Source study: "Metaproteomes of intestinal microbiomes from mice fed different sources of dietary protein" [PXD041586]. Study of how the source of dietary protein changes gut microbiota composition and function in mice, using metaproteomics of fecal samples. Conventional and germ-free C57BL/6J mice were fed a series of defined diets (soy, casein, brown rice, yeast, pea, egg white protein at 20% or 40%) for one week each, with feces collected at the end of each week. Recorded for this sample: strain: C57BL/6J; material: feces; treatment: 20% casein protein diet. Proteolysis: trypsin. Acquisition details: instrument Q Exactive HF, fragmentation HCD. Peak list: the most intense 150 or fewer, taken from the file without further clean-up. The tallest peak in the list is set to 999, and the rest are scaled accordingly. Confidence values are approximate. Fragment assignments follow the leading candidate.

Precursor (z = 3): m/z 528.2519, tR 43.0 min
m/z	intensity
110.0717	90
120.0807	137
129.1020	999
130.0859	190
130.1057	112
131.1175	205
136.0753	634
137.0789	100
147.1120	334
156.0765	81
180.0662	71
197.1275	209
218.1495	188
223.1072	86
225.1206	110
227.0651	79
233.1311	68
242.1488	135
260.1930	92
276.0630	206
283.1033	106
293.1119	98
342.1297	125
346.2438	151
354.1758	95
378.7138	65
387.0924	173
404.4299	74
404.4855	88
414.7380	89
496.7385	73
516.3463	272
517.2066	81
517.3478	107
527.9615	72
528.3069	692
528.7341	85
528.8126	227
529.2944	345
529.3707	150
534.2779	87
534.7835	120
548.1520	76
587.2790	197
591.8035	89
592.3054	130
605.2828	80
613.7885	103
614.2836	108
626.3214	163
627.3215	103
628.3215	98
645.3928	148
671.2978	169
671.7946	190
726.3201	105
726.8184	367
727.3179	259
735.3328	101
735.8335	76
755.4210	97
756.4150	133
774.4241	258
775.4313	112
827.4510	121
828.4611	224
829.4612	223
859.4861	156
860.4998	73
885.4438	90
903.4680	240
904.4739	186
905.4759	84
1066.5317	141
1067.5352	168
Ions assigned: 129.1020 = y(1)-H2O | 130.0859 = y(1)-NH3 | 130.1057 = y(1)-H2O isotope | 136.0753 = Y immonium | 137.0789 = Y immonium isotope | 147.1120 = y(1) | 218.1495 = y(2) | 225.1206 = b(2)-NH3 | 242.1488 = b(2) | 276.0630 = int DC[+57.0215] | 293.1119 = int YE | 346.2438 = y(3) | 378.7138 = y(7)-H2O 2+ | 516.3463 = y(5) | 517.2066 = b(4) | 517.3478 = y(5) isotope | 605.2828 = y(10)-NH3 2+ | 613.7885 = y(10) 2+ | 645.3928 = y(6) | 671.2978 = y(11) 2+ | 671.7946 = y(11) 2+ isotope | 726.3201 = y(12)-H2O 2+ | 726.8184 = y(12)-NH3 2+ | 727.3179 = y(12)-NH3 2+ isotope | 735.3328 = y(12) 2+ | 735.8335 = y(12) 2+ isotope | 756.4150 = y(7)-H2O | 774.4241 = y(7) | 775.4313 = y(7) isotope | 903.4680 = y(8) | 904.4739 = y(8) isotope | 905.4759 = y(8) 2nd isotope | 1066.5317 = y(9) | 1067.5352 = y(9) isotope
Top hit: IQDC[+57.0215]YEEEGLKAK (99%)
Modifications: carbamidomethylation on C4
Molecular formula: C67H107N17O25S
Monoisotopic mass: 1581.7345 Da
Share of listed intensity explained: 54%
Cleavages seen: 11 of 12
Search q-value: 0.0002
Protein match: Secretoglobin family 2B member 2 (Scgb2b2, Q6UGQ3)
Protein positions: 62-74
Stretches of unproven order: G9-L10